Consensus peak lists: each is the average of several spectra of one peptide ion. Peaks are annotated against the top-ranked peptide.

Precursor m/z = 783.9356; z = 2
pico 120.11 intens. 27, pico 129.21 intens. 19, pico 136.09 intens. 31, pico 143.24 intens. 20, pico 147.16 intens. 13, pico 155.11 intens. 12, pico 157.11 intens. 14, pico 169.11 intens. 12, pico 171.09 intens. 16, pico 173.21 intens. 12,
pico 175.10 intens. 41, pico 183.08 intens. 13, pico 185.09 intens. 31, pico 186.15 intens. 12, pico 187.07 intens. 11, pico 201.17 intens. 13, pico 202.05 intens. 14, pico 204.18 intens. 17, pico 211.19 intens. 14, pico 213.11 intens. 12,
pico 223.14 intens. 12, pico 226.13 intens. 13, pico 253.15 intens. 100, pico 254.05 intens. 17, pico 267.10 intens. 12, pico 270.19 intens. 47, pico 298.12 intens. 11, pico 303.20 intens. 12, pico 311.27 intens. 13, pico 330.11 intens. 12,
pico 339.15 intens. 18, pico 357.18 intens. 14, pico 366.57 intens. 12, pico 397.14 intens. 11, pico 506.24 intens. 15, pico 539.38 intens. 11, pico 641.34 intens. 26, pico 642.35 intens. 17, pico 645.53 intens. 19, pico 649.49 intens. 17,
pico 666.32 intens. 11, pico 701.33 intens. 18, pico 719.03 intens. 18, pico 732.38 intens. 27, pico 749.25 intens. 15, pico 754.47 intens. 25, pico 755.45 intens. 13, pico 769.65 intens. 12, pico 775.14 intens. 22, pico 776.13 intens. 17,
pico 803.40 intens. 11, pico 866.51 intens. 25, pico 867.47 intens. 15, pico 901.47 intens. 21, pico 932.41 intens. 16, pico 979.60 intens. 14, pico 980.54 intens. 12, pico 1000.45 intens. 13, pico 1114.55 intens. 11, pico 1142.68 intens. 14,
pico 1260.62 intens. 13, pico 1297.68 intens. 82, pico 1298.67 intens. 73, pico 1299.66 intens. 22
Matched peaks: 175.10: y(1) +R, 701.33: y(5), 901.47: y(7) +AE, 1000.45: y(8) +V, 1297.68: y(11) +PSL, 270.19: b(2) +IR, 666.32: b(6), 866.51: b(8) +AE, 979.60: b(9) +L, 1142.68: b(10) +Y, 157.11: y(1)-H2O, 253.15: b(2)-NH3, 339.15: a(3), 539.38: a(5), 649.49: y(11)(2+) or b(6)-NH3, 775.14: prec-H2O(2+), 136.09: imm Y, 867.47: b(8)+i, 1298.67: y(11)+i
Best hit: IRPSLVAELYSYR
Est. probability: 99%
Modifications: none; Calculated mass: 1565.8566 Da; Share of listed intensity explained: 46%; Bonds covered: 7 of 12; Stretches of unproven order: I1-R2, P3-L5, A7-E8, S11-Y12

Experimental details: The sample material stems from Zea mays. These are HCD spectra. Fragment m/z values are accurate only to about 0.5.